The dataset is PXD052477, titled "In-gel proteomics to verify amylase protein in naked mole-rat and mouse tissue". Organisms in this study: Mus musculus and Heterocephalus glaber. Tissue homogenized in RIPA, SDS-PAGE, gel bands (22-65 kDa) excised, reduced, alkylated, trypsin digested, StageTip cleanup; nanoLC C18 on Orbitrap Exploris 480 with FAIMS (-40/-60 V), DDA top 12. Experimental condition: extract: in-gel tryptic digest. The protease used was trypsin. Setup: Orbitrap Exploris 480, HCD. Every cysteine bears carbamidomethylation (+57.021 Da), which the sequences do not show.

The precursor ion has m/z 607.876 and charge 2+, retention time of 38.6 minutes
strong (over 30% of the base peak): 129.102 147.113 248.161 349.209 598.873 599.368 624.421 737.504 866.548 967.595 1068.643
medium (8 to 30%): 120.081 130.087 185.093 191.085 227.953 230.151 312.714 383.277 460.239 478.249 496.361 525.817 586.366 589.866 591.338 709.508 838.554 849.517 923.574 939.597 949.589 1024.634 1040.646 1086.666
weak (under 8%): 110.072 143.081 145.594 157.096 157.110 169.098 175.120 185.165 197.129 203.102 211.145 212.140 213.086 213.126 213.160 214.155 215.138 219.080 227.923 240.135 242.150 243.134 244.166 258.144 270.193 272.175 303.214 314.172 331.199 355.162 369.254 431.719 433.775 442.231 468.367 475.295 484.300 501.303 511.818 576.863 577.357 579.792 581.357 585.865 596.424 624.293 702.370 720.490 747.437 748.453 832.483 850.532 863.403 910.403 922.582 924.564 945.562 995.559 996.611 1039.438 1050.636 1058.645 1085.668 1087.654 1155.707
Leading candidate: RLLLQLETTK
Certainty: secure
PTMs: none
Monoisotopic mass: 1213.7394 Da
Bond coverage: 9 of 9
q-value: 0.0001
From protein: Dynactin subunit 2 (Dctn2, A0AAX6RJY0)
Protein positions: 192-201
Annotated peaks: y1-H2O (129.10) | y1-NH3 (130.09) | y1 (147.11) | internal TT-H2O (185.09) | internal TT (203.10) | internal LQ-CO (214.16) | internal LE-CO (215.14) | y2-H2O (230.15) | internal LQ (242.15) | internal LE (243.13) | y2 (248.16) | b2 (270.19) | b5++ (312.71) | y3-H2O (331.20) | y3 (349.21) | b6++ (369.25) | b3 (383.28) | b7++ (433.78) | y4-H2O (460.24) | a4 (468.37) | b8-H2O++ (475.30) | y4 (478.25) | b8++ (484.30) | b4 (496.36) | b9-H2O++ (525.82) | y5 (591.34) | a5 (596.42) | precursor-H2O++ (598.87) | precursor-NH3++ (599.37) | b5 (624.42) | y6-NH3 (702.37) | a6 (709.51) | b6 (737.50) | y7 (832.48) | a7 (838.55) | b7-NH3 (849.52) | b7 (866.55) | a8 (939.60) | y8 (945.56) | b8-H2O (949.59) | b8 (967.60) | y9-H2O (1040.65) | b9-H2O (1050.64) | y9 (1058.65) | b9 (1068.64)